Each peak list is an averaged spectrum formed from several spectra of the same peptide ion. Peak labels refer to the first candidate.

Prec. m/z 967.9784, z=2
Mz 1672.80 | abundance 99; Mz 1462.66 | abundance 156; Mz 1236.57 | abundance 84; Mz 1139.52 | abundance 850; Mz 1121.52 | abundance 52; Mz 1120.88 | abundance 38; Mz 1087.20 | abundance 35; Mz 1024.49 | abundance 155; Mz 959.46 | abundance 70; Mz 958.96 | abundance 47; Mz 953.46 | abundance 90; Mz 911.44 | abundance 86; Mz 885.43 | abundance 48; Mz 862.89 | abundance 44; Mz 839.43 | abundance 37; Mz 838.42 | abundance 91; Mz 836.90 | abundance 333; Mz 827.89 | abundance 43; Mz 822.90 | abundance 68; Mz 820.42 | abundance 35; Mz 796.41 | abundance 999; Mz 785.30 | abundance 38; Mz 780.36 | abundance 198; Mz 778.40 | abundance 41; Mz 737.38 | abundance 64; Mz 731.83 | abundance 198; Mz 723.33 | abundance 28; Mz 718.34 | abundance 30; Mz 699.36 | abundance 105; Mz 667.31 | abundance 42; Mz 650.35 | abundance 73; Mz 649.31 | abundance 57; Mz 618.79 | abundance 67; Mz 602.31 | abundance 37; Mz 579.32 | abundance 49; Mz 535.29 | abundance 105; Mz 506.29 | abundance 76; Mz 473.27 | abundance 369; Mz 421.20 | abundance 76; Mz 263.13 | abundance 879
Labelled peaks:
ion	m/z
y2 +PF	263.13
y4 +PI	473.27
y5 +E	602.31
y6 +P	699.36
y7 +P	796.41
y8 +D	911.44
b6	579.32
b7 +A	650.35
b8 +S	737.38
b10 +TD	953.46
b11 +A	1024.49
b12 +D	1139.52
b13 +P	1236.57
b13^2	618.79
b14^2 +P	667.31
b15 +E	1462.66
b15^2	731.83
b16^2 +P	780.36
b17 +I	1672.80
b17^2	836.90
b18^2 +P	885.43
y7-H2O	778.40
b9-H2O	820.42
b12-H2O	1121.52
b17-H2O^2	827.89
parent-H2O^2	958.96
PPEP internal	421.20
parent-H2O^2 M+1	959.46
Sequences that fit:
#1 ALAVHSASTDADPPEPIPF (prob. 0.99)
Modifications: none
Intensity explained: 89%

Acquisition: In terms of species, the sample is from Zea mays. Fragmentation was done with CID.